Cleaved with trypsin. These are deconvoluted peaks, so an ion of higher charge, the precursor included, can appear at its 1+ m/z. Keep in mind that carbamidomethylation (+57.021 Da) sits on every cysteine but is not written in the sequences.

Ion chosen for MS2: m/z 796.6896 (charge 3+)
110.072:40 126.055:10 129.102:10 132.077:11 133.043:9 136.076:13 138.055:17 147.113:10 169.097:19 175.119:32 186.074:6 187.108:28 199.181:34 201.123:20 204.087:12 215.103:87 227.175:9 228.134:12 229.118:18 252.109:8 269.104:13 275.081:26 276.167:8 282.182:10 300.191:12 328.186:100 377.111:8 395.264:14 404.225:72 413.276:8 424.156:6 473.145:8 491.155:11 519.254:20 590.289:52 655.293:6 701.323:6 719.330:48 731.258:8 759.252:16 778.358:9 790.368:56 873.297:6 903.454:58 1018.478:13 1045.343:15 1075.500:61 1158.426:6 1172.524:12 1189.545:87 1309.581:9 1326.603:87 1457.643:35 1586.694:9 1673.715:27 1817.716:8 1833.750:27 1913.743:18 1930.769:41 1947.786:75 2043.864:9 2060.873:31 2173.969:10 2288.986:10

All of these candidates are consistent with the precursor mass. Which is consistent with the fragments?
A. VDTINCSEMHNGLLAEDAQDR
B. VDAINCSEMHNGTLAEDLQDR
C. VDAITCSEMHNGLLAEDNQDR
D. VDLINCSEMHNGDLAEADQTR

Answer: D (VDLINCSEMHNGDLAEADQTR). Per candidate, the matched b and y ions number 4 for A, 4 for B, 4 for C and 22 for D.

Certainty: confident, 99%
Ions assigned:
110.072,immonium H
133.043,immonium C(cam)
175.119,y1
187.108,a2
199.181,LI-28 internal
201.123,DL-28 internal
215.103,b2
227.175,LI internal
228.134,IN internal
229.118,DL internal
252.109,HN internal
269.104,MH internal
275.081,NC internal
276.167,y2
300.191,a3
328.186,b3
377.111,CSE internal
404.225,y3
424.156,HNGD internal
491.155,NCSE internal
519.254,y4
590.289,y5
655.293,y12-17^2
701.323,y6-18
719.330,y6
790.368,y7
903.454,y8
1018.478,y9
1075.500,y10
1172.524,y11-17
1189.545,y11
1309.581,y12-17
1326.603,y12
1457.643,y13
1586.694,y14
1673.715,y15
1833.750,y16
1930.769,y17-17
1947.786,y17
2043.864,y18-17
2060.873,y18
2173.969,y19
2288.986,y20